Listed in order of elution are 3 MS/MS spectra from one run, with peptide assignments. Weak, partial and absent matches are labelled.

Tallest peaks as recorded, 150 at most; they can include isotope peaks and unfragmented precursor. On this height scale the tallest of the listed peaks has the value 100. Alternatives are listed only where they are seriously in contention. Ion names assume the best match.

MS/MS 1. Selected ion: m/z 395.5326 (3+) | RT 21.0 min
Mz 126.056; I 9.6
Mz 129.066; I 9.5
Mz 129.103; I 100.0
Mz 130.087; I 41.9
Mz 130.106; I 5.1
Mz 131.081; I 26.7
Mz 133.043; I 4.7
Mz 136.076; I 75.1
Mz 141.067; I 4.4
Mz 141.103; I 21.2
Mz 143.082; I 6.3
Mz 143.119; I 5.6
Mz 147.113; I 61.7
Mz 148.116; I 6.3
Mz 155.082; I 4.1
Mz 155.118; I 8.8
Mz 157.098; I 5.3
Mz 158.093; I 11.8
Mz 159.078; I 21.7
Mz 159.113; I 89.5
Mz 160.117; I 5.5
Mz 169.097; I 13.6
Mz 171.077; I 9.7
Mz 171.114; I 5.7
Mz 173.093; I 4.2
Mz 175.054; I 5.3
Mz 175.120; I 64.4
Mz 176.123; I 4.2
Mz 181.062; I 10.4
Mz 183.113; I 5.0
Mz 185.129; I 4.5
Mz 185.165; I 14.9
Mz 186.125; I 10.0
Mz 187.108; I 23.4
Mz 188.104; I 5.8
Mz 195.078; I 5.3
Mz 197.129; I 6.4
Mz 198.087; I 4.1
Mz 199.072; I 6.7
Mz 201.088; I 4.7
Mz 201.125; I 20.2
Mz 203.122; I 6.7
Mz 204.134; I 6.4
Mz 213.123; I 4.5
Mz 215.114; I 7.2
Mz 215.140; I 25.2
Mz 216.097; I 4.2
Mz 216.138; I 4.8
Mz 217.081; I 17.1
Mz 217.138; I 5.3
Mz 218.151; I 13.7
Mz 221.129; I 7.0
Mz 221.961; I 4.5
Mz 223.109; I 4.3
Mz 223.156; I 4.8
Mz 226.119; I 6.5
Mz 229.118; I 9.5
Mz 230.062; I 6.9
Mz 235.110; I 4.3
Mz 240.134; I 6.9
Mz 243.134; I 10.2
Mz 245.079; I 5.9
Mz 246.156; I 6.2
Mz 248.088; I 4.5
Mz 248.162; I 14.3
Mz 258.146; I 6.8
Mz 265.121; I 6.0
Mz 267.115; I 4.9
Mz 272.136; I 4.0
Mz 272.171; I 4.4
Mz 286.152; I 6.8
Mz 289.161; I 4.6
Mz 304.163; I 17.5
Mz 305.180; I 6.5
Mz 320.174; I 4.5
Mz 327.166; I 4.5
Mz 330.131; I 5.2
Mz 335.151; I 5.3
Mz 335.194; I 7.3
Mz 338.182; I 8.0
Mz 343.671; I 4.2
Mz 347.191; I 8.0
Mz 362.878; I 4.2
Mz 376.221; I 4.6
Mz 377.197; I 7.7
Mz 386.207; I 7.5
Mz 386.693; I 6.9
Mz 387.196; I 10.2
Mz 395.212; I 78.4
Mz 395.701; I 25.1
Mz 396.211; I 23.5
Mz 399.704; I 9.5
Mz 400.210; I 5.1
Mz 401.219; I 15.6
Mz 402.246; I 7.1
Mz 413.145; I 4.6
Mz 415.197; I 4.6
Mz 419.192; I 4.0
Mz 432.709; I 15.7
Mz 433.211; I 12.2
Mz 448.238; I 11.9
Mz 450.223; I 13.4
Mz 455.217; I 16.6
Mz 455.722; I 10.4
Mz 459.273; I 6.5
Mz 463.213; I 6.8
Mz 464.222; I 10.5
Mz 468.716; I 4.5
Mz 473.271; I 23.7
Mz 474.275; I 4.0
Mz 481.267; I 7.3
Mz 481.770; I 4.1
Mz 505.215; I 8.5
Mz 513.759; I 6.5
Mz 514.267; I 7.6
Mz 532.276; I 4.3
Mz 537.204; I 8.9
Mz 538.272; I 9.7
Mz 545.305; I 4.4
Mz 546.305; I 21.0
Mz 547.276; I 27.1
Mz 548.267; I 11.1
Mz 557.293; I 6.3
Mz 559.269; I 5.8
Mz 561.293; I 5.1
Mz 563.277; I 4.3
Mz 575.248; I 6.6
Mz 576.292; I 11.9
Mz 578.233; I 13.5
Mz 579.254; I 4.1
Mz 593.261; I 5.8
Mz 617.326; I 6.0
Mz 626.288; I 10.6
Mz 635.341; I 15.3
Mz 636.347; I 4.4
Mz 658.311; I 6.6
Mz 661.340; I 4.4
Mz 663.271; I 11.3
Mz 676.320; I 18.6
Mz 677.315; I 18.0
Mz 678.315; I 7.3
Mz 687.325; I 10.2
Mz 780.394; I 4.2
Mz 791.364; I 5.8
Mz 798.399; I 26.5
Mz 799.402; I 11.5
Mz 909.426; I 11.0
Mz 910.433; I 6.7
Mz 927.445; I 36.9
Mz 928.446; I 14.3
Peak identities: 147.113 -> y(1) +K, 248.162 -> y(2) +T, 335.194 -> y(3) +S, 450.223 -> y(4) +D, 635.341 -> y(5) +K(cam), 798.399 -> y(6) +Y, 399.704 -> y(6)(2+), 927.445 -> y(7) +E, 464.222 -> y(7)(2+), 513.759 -> y(8)(2+) +V, 159.078 -> b(2) +AS, 258.146 -> b(3) +V, 387.196 -> b(4) +E, 129.103 -> y(1)-H2O, 130.087 -> y(1)-NH3, 617.326 -> y(5)-H2O, 780.394 -> y(6)-H2O, 909.426 -> y(7)-H2O, 455.217 -> y(7)-H2O(2+), 548.267 -> y(9)-H2O(2+), 141.067 -> b(2)-H2O, 240.134 -> b(3)-H2O, 131.081 -> a(2), 593.261 -> EYK(cam)D internal, 136.076 -> immonium Y, 130.106 -> y(1)-H2O M+1, 148.116 -> y(1) M+1, 455.722 -> y(7)-H2O(2+) M+1, 636.347 -> y(5) M+1, 799.402 -> y(6) M+1, 910.433 -> y(7)-H2O M+1, 928.446 -> y(7) M+1
Matches:
1. ASVEYK(cam)DSTK | 0.75
Neutral mass: 1183.576 Da

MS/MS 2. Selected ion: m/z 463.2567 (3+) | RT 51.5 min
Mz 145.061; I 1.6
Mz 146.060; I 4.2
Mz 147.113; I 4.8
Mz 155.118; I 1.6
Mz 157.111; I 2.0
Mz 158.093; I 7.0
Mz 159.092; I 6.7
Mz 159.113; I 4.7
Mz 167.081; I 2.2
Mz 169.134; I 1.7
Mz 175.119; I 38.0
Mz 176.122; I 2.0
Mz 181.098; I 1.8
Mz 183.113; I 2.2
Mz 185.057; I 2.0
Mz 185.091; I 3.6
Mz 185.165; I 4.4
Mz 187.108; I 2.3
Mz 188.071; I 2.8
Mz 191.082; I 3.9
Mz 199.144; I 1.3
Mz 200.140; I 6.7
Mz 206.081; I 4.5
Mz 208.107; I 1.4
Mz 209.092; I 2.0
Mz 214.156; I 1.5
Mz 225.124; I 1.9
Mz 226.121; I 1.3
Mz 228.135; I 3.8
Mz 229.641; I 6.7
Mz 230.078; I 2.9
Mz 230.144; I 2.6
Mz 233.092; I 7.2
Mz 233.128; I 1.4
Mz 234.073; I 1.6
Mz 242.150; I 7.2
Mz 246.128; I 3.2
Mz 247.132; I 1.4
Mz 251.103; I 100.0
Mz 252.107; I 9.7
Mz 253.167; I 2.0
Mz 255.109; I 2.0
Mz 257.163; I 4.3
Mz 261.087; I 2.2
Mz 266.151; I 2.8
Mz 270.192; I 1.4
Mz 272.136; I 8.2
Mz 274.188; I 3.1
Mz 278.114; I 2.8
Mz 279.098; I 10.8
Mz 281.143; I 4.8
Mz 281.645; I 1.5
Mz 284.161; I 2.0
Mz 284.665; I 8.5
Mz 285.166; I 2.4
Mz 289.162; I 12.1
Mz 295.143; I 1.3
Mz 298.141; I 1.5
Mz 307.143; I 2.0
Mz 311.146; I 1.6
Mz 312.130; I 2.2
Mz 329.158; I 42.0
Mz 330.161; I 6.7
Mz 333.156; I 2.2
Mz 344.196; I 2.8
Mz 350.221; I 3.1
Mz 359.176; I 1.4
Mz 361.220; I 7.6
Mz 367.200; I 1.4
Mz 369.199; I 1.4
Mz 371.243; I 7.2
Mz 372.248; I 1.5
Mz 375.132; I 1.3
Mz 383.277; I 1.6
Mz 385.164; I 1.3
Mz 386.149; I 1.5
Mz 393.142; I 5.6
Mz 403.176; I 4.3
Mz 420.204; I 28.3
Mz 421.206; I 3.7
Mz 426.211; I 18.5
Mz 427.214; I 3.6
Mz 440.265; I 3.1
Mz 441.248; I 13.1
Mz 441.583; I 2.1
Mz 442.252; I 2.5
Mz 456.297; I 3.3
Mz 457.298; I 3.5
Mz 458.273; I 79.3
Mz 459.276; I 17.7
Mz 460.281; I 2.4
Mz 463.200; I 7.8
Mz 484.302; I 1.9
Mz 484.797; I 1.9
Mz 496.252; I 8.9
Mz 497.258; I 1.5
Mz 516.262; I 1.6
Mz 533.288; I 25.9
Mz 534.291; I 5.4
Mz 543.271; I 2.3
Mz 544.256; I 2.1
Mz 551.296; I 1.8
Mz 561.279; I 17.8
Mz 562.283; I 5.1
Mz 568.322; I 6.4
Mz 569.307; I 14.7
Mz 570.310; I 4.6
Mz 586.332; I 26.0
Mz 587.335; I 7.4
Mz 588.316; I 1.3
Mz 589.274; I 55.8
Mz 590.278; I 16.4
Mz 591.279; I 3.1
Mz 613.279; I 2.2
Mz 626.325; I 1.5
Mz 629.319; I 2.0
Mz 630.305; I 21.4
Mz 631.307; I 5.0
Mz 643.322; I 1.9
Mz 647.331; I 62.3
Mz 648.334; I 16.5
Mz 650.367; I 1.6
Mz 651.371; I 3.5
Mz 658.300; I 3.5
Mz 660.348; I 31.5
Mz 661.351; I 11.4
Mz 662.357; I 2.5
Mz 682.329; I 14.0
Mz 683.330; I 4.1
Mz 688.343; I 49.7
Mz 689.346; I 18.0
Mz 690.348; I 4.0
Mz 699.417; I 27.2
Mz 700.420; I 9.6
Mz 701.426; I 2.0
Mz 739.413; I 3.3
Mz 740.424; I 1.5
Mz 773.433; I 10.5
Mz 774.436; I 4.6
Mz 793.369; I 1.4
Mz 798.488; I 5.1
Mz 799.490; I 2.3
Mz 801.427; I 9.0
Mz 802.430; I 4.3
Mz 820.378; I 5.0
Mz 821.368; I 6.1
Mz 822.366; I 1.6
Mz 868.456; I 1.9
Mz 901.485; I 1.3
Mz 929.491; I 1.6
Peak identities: 175.119 -> y(1) +R, 274.188 -> y(2) +V, 361.220 -> y(3) +S, 458.273 -> y(4) +P, 229.641 -> y(4)(2+), 586.332 -> y(5) +Q, 699.417 -> y(6) +I, 798.488 -> y(7) +V, 329.158 -> b(3) +RGD, 426.211 -> b(4) +P, 589.274 -> b(5) +Y, 295.143 -> b(5)(2+), 688.343 -> b(6) +V, 801.427 -> b(7) +I, 929.491 -> b(8) +Q, 158.093 -> y(1)-NH3, 257.163 -> y(2)-NH3, 344.196 -> y(3)-NH3, 440.265 -> y(4)-H2O, 441.248 -> y(4)-NH3, 568.322 -> y(5)-H2O, 569.307 -> y(5)-NH3, 284.665 -> y(5)-H2O(2+), 311.146 -> b(3)-H2O, 312.130 -> b(3)-NH3, 561.279 -> a(5), 660.348 -> a(6), 773.433 -> a(7), 159.113 -> SV-CO internal, 167.081 -> PS-H2O internal, 185.091 -> PS internal, 187.108 -> SV internal, 214.156 -> IQ-CO internal, 226.121 -> QP internal, 242.150 -> IQ internal, 266.151 -> PSV-H2O internal, 284.161 -> PSV internal, 176.122 -> y(1) M+1, 230.144 -> y(4)(2+) M+1, 285.166 -> y(5)-H2O(2+) M+1, 330.161 -> b(3) M+1, 427.214 -> b(4) M+1, 442.252 -> y(4)-NH3 M+1, 459.276 -> y(4) M+1, 460.281 -> y(4) M+2, 562.283 -> a(5) M+1, 570.310 -> y(5)-NH3 M+1, 587.335 -> y(5) M+1, 590.278 -> b(5) M+1, 591.279 -> b(5) M+2, 661.351 -> a(6) M+1, 662.357 -> a(6) M+2, 689.346 -> b(6) M+1, 690.348 -> b(6) M+2, 700.420 -> y(6) M+1, 701.426 -> y(6) M+2, 774.436 -> a(7) M+1, 799.490 -> y(7) M+1, 802.430 -> b(7) M+1
Matches:
1. RGDPYVIQPSVR selected as M+1 | 0.99
Modified residues: none; Monoisotopic mass: 1385.7415 Da; Bond coverage: 9 of 11; Organism: Bombyx mori; Neutral mass: 1386.748 Da (M+1 peak); Order not fixed by the main ion series: R1-D3

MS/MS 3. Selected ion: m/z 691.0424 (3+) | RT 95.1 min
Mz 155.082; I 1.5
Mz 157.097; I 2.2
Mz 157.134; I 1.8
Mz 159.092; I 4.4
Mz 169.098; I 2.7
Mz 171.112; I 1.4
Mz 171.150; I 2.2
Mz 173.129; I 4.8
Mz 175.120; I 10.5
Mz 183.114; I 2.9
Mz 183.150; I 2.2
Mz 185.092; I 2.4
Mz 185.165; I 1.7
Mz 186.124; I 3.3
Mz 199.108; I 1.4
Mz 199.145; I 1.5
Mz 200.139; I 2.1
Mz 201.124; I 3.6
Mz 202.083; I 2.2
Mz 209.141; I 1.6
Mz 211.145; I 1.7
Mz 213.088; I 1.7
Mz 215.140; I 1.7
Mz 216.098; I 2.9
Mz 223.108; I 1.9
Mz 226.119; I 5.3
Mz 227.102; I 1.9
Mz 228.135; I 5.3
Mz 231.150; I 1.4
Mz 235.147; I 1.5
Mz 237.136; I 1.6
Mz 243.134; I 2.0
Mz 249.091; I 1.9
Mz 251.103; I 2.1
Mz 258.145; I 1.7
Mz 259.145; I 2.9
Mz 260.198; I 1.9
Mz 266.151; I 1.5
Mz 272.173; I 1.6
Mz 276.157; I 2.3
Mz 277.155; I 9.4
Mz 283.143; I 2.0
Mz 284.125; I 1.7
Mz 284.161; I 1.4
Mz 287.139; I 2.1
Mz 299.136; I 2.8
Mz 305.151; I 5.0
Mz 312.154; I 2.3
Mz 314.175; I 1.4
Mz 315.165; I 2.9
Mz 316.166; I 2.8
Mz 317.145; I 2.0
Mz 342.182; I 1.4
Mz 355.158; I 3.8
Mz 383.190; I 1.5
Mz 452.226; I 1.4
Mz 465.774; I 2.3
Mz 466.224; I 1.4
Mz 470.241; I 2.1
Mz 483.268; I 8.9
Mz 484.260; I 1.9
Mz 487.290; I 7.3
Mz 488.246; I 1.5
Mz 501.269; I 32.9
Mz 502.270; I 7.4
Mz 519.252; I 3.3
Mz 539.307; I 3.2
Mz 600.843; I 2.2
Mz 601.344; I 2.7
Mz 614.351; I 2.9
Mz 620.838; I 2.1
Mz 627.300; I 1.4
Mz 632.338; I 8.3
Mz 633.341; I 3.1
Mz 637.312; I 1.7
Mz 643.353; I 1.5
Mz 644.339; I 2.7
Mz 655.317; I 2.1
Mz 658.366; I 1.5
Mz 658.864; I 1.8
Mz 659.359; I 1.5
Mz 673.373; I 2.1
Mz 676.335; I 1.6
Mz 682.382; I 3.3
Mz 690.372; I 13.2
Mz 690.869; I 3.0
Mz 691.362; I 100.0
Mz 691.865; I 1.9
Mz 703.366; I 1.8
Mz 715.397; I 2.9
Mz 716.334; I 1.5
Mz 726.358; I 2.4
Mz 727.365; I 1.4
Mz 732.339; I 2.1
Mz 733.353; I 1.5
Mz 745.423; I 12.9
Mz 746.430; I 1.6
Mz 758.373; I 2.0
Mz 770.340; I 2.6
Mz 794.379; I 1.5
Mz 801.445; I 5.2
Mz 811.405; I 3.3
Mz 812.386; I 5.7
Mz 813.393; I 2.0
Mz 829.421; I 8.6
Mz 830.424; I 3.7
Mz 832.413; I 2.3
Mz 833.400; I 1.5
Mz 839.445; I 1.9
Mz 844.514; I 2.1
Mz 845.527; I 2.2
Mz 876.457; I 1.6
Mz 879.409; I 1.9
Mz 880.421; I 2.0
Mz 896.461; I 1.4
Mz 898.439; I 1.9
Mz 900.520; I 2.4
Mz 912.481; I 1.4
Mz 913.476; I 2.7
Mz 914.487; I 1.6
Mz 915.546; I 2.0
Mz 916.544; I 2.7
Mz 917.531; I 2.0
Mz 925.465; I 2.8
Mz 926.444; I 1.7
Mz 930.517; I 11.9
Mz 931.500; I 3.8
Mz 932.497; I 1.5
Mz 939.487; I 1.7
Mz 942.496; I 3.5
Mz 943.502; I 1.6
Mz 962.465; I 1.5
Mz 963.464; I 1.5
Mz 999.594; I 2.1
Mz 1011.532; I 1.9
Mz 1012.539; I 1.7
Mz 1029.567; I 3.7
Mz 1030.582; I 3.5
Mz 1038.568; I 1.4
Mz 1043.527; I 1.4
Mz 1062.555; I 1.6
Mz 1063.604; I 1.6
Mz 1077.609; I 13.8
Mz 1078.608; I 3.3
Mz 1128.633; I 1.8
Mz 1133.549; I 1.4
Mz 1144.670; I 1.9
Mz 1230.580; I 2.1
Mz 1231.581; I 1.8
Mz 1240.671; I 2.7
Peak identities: 276.157 -> y(2) +EK, 501.269 -> y(4) +PQ, 614.351 -> y(5) +I, 715.397 -> y(6) +T, 1029.567 -> y(9) +VTN, 1128.633 -> y(10) +V, 228.135 -> b(2) +IN, 342.182 -> b(3) +N, 758.373 -> b(7), 829.421 -> b(8) +A, 942.496 -> b(9) +I, 258.145 -> y(2)-H2O, 912.481 -> y(8)-H2O, 913.476 -> y(8)-NH3, 811.405 -> b(8)-H2O, 812.386 -> b(8)-NH3, 925.465 -> b(9)-NH3, 200.139 -> a(2), 299.136 -> TNT-H2O internal, 314.175 -> LEA internal, 315.165 -> VTN internal, 317.145 -> TNT internal, 502.270 -> y(4) M+1, 813.393 -> b(8)-NH3 M+1, 830.424 -> b(8) M+1, 914.487 -> y(8)-NH3 M+1, 943.502 -> b(9) M+1
Matches:
1. INNSSLEAIVVTNTIPQEK selected as M+1 | 0.99
Modified residues: none; Monoisotopic mass: 2069.1004 Da; Bond coverage: 10 of 18; Organism: Bombyx mori; Neutral mass: 2070.105 Da (M+1 peak); Order not fixed by the main ion series: I1-N2, S4-E7, V11-N13, P16-Q17, E18-K19

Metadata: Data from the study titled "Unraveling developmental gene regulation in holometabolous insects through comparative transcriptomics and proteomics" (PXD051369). The sample under study is from Bombyx mori. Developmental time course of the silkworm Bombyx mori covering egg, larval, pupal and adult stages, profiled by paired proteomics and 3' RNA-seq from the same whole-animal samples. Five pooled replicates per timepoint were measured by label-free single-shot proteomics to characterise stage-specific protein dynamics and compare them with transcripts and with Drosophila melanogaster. Recorded for this sample: material: whole animal; time: pupa, day 3 post-pupation; stage: pupa. Protein cleavage by trypsin. Instrument: Orbitrap Exploris 480; fragmentation: HCD.